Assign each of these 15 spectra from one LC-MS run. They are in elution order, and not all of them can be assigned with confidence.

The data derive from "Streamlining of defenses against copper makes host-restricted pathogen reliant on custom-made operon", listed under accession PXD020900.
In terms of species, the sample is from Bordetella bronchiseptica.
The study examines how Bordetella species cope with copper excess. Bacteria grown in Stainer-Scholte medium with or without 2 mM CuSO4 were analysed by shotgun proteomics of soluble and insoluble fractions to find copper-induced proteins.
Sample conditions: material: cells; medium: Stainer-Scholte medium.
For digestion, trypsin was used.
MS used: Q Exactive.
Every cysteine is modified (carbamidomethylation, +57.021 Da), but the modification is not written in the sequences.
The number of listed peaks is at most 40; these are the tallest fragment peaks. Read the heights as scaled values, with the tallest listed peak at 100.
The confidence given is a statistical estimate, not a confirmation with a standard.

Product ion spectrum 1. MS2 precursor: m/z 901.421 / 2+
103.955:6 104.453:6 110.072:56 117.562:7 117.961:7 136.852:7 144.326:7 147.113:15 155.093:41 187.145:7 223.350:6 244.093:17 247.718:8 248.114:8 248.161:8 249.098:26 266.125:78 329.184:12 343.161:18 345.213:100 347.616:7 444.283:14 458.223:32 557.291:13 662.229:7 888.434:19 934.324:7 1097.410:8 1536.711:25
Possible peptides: {"HQPDGEIHPGETVEEK": "60%"}
Neutral mass: 1800.827 Da
Matched peaks: 147.11 -> y1, 888.43 -> y8, 1536.71 -> y14, 266.13 -> b2, 248.11 -> b2-H2O, 249.10 -> b2-NH3, 110.07 -> H immonium

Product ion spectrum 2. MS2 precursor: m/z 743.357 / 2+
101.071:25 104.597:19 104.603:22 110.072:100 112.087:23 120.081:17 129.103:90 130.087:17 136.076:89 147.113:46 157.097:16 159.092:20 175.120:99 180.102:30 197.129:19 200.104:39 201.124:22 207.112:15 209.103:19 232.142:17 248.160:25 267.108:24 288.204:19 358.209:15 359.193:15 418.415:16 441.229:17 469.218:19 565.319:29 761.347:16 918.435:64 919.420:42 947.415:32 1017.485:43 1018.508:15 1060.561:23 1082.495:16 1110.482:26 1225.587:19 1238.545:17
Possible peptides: {"SRTEAESWYQTK": "80%"}
Neutral mass: 1484.699 Da
Matched peaks: 147.11 -> y1, 248.16 -> y2, 761.35 -> b7, 947.42 -> b8, 1110.48 -> b9, 1238.55 -> b10, 129.10 -> y1-H2O, 130.09 -> y1-NH3, 358.21 -> y3-H2O, 359.19 -> y3-NH3, 919.42 -> a8, 1082.50 -> a9, 101.07 -> Q immonium, 112.09 -> R-NH3 immonium, 136.08 -> Y immonium, 159.09 -> W immonium

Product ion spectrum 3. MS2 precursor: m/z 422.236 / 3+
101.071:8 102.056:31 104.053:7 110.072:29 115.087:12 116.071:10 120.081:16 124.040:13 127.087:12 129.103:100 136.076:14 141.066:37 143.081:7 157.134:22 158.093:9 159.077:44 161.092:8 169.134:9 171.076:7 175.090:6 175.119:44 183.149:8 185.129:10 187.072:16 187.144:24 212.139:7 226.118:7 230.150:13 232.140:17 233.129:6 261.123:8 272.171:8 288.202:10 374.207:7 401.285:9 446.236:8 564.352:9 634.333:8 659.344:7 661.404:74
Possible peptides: {"GETSTKPYLIR": "99%"}
Elemental formula: C56H93N15O18
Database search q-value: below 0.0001
Neutral mass: 1263.686 Da
Residues the ladder does not order: G1-E2, T3-K6
Matched peaks: 175.12 -> y1, 288.20 -> y2, 401.29 -> y3, 564.35 -> y4, 661.40 -> y5, 187.07 -> b2, 158.09 -> y1-NH3, 159.08 -> a2, 374.21 -> internal-PYL, 102.06 -> E immonium, 136.08 -> Y immonium

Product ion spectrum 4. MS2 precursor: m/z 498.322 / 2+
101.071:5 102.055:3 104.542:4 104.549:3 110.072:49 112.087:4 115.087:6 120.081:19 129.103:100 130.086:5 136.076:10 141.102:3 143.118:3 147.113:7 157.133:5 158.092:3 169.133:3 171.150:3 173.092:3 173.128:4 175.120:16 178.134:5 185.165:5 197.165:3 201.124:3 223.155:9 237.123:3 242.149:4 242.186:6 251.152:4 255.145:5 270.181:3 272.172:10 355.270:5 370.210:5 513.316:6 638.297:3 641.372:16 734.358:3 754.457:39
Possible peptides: {"LKLQQLPR": "99%"}
Elemental formula: C45H82N14O11
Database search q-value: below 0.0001
Neutral mass: 994.629 Da
Residues the ladder does not order: L1-K2, Q5-L6
Matched peaks: 175.12 -> y1, 272.17 -> y2, 513.32 -> y4, 641.37 -> y5, 754.46 -> y6, 242.19 -> b2, 355.27 -> b3, 158.09 -> y1-NH3, 255.15 -> y2-NH3, 370.21 -> internal-LQQ, 101.07 -> Q immonium, 112.09 -> R-NH3 immonium

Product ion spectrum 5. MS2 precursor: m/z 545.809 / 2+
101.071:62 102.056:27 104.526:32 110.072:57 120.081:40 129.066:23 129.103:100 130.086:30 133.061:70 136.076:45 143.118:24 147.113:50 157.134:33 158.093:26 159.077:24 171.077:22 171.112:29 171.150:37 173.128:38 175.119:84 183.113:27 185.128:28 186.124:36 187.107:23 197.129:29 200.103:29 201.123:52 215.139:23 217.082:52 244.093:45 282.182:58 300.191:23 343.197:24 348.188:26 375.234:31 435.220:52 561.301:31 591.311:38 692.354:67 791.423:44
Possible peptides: {"LSVVTGVSGSGK": "99%"}
Elemental formula: C46H83N13O17
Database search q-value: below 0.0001
Neutral mass: 1089.603 Da
Residues the ladder does not order: L1-S2, G6-V7, G9-G11
Matched peaks: 147.11 -> y1, 348.19 -> y4, 435.22 -> y5, 591.31 -> y7, 692.35 -> y8, 791.42 -> y9, 201.12 -> b2, 300.19 -> b3, 129.10 -> y1-H2O, 130.09 -> y1-NH3, 186.12 -> y2-H2O, 187.11 -> y2-NH3, 183.11 -> b2-H2O, 282.18 -> b3-H2O, 173.13 -> a2

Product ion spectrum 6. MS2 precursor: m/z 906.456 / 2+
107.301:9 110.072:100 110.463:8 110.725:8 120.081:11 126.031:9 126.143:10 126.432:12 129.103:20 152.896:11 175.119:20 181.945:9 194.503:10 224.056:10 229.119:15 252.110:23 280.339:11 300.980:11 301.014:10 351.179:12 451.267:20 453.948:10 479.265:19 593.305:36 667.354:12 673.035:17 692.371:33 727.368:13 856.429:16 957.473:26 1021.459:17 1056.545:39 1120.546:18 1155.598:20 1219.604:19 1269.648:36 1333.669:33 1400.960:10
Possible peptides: {"VELHNVVTENGVAQM(+15.99)R": "90%"}
Elemental formula: C75H126N24O26S
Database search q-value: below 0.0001
Neutral mass: 1810.897 Da
Residues the ladder does not order: V1-E2, L3-H4, T8-M15
Matched peaks: 175.12 -> y1, 1021.46 -> y9, 1120.55 -> y10, 1219.60 -> y11, 1333.67 -> y12, 229.12 -> b2, 479.27 -> b4, 593.31 -> b5, 692.37 -> b6, 856.43 -> y8-CH4SO, 957.47 -> y9-CH4SO, 1056.55 -> y10-CH4SO, 451.27 -> a4, 252.11 -> internal-HN, 351.18 -> internal-HNV, 110.07 -> H immonium

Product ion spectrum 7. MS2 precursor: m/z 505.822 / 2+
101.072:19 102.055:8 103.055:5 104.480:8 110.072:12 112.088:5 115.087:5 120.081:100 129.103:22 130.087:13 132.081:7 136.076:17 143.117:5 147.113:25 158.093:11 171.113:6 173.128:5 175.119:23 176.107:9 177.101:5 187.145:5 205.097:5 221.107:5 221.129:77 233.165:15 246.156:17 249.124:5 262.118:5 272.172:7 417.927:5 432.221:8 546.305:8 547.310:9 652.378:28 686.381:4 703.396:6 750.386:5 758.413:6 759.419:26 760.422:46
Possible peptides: {"RVAPLDVLK": "90%"}
Elemental formula: C46H83N13O12
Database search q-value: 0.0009
Neutral mass: 1009.629 Da
Residues the ladder does not order: R1-D6, V7-L8
Matched peaks: 147.11 -> y1, 652.38 -> b6, 129.10 -> y1-H2O, 130.09 -> y1-NH3, 112.09 -> R-NH3 immonium

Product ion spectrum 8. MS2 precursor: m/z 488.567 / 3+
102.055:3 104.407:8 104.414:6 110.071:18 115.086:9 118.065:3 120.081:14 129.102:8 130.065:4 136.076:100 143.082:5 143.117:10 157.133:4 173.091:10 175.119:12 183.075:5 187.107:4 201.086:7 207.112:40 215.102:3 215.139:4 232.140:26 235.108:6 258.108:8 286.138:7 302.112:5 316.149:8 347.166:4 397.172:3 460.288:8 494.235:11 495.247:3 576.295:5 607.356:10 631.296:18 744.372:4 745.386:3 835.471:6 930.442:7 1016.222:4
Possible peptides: {"AYEAVDAIHFDGR": "99%"}
Elemental formula: C65H94N18O21
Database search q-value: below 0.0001
Neutral mass: 1462.679 Da
Residues the ladder does not order: A1-Y2, E3-V5, D6-A7
Matched peaks: 175.12 -> y1, 232.14 -> y2, 347.17 -> y3, 494.24 -> y4, 631.30 -> y5, 316.15 -> y5 2+, 744.37 -> y6, 930.44 -> y8, 235.11 -> b2, 207.11 -> a2, 173.09 -> internal-EA-CO, 183.08 -> internal-EA-H2O, 187.11 -> internal-VD-CO, 201.09 -> internal-EA, 215.10 -> internal-VD, 286.14 -> internal-AVD, 102.06 -> E immonium, 110.07 -> H immonium, 120.08 -> F immonium, 136.08 -> Y immonium

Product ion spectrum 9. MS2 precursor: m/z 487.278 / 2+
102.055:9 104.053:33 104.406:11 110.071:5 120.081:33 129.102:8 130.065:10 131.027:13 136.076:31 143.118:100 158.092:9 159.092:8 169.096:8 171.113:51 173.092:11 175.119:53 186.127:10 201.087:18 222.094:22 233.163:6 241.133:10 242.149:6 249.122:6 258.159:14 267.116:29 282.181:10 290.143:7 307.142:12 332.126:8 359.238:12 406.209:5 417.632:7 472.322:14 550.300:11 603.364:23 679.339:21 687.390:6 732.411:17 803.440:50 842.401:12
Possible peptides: {"AVAEMLLAR": "99%"}
Elemental formula: C42H76N12O12S
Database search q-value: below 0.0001
Neutral mass: 972.541 Da
Residues the ladder does not order: A1-V2, L7-A8
Matched peaks: 175.12 -> y1, 359.24 -> y3, 472.32 -> y4, 603.36 -> y5, 732.41 -> y6, 803.44 -> y7, 171.11 -> b2, 242.15 -> b3, 158.09 -> y1-NH3, 143.12 -> a2, 173.09 -> internal-AE-CO, 201.09 -> internal-AE, 332.13 -> internal-AEM, 102.06 -> E immonium, 104.05 -> M immonium

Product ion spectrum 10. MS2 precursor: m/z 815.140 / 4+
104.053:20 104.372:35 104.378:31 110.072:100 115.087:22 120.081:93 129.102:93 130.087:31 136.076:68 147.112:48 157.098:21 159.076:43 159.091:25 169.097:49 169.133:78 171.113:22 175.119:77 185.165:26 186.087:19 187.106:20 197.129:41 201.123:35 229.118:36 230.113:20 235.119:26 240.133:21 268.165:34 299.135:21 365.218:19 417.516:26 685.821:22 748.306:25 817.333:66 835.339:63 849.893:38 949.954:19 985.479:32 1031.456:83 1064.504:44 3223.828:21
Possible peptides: {"TYHGSAMSPVVSAASIAAWSDETHVQENRR": "90%"}
Elemental formula: C138H213N43O47S
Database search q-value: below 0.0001
Neutral mass: 3256.531 Da
Residues the ladder does not order: T1-M7, P9-V10, S12-A13, S15-I16, A17-W19, S20-R29
Matched peaks: 175.12 -> y1, 685.82 -> y11 2+, 849.89 -> y14 2+, 949.95 -> y16 2+, 985.48 -> y17 2+, 1064.50 -> y19 2+, 748.31 -> b7, 835.34 -> b8, 1031.46 -> b10, 817.33 -> b8-H2O, 159.08 -> internal-SA, 169.10 -> internal-VS-H2O, 169.13 -> internal-PV-CO, 187.11 -> internal-VS, 197.13 -> internal-PV, 201.12 -> internal-SI, 230.11 -> internal-SAA, 104.05 -> M immonium, 110.07 -> H immonium, 136.08 -> Y immonium, 159.09 -> W immonium

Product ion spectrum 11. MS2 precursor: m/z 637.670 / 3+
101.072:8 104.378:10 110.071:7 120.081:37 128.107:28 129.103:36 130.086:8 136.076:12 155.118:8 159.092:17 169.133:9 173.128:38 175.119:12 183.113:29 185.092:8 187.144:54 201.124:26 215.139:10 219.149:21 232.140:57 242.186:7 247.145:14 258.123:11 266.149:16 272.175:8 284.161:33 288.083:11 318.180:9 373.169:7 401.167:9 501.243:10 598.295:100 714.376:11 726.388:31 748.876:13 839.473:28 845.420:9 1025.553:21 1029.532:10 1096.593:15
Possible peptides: {"VTTIGDDIAWIKPGPDGR": "99%"}
Elemental formula: C85H135N23O27
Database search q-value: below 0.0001
Neutral mass: 1909.988 Da
Residues the ladder does not order: V1-T2, T3-I4, G5-I8, G14-D16
Matched peaks: 175.12 -> y1, 232.14 -> y2, 501.24 -> y5, 598.30 -> y6, 726.39 -> y7, 839.47 -> y8, 1025.55 -> y9, 1096.59 -> y10, 748.88 -> y14 2+, 201.12 -> b2, 183.11 -> b2-H2O, 284.16 -> b3-H2O, 173.13 -> a2, 187.14 -> internal-TI-CO, 215.14 -> internal-TI, 242.19 -> internal-IK, 258.12 -> internal-AW, 288.08 -> internal-GDD, 401.17 -> internal-IGDD, 159.09 -> W immonium

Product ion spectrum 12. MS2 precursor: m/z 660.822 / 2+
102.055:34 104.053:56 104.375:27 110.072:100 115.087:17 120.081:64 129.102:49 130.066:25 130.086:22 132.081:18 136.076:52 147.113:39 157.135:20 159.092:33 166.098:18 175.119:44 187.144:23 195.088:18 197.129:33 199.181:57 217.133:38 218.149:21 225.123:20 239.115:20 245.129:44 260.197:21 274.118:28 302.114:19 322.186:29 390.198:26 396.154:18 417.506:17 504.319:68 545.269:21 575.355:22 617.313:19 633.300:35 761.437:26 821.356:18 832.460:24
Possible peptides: {"MGDNAAWAPFIK": "99%"}
Elemental formula: C61H89N15O16S
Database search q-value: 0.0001
Neutral mass: 1319.629 Da
Residues the ladder does not order: M1-A6, P9-F10
Matched peaks: 147.11 -> y1, 260.20 -> y2, 504.32 -> y4, 575.36 -> y5, 761.44 -> y6, 129.10 -> y1-H2O, 130.09 -> y1-NH3, 104.05 -> M immonium, 120.08 -> F immonium, 159.09 -> W immonium

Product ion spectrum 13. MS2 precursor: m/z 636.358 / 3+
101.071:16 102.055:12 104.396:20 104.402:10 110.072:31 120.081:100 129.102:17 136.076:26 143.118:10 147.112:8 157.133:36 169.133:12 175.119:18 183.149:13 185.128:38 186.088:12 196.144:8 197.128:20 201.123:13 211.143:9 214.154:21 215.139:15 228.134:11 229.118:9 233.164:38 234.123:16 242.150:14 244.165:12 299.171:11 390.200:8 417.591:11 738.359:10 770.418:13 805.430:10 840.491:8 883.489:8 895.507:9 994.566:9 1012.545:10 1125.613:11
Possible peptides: {"LALDAGAAVMVTSHLGRPK": "90%"}
Elemental formula: C83H143N25O24S
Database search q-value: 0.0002
Neutral mass: 1906.052 Da
Residues the ladder does not order: L1-A2, D4-V9, M10-V11, T12-R17
Matched peaks: 147.11 -> y1, 244.17 -> y2, 895.51 -> y8, 1125.61 -> y10, 805.43 -> y16 2+, 185.13 -> b2, 1012.55 -> b11, 129.10 -> y1-H2O, 157.13 -> a2, 242.15 -> internal-AAV, 299.17 -> internal-GAAV, 110.07 -> H immonium

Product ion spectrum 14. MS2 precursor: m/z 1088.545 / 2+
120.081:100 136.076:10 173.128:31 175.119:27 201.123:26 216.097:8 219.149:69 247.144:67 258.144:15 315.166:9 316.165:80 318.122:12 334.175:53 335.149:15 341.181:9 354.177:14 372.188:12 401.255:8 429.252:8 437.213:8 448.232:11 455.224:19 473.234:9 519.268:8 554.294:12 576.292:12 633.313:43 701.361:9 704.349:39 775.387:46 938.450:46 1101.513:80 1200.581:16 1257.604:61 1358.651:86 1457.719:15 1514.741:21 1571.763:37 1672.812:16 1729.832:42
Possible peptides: {"FVSIGTGGVTGVYYAAGGAICR": "99%"}
Elemental formula: C97H150N26O29S
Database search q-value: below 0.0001
Neutral mass: 2175.075 Da
Residues the ladder does not order: F1-V2
Matched peaks: 175.12 -> y1, 335.15 -> y2, 448.23 -> y3, 519.27 -> y4, 576.29 -> y5, 633.31 -> y6, 704.35 -> y7, 775.39 -> y8, 938.45 -> y9, 1101.51 -> y10, 1200.58 -> y11, 1257.60 -> y12, 1358.65 -> y13, 1457.72 -> y14, 1514.74 -> y15, 1571.76 -> y16, 1672.81 -> y17, 1729.83 -> y18, 247.14 -> b2, 334.18 -> b3, 318.12 -> y2-NH3, 316.17 -> b3-H2O, 429.25 -> b4-H2O, 701.36 -> b8-H2O, 219.15 -> a2, 173.13 -> internal-SI-CO, 201.12 -> internal-SI, 216.10 -> internal-GTG, 258.14 -> internal-SIG, 315.17 -> internal-TGGV, 120.08 -> F immonium, 136.08 -> Y immonium

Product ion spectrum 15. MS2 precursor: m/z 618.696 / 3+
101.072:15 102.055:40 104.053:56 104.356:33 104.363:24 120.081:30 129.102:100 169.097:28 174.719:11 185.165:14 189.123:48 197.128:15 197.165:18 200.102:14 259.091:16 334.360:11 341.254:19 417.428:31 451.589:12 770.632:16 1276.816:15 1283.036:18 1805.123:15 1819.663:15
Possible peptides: {"KVLITKPAIAQLEEMLG": "60%"}
Neutral mass: 1853.066 Da
Matched peaks: 189.12 -> y2, 341.25 -> b3, 1276.82 -> b12, 101.07 -> Q immonium, 102.06 -> E immonium, 104.05 -> M immonium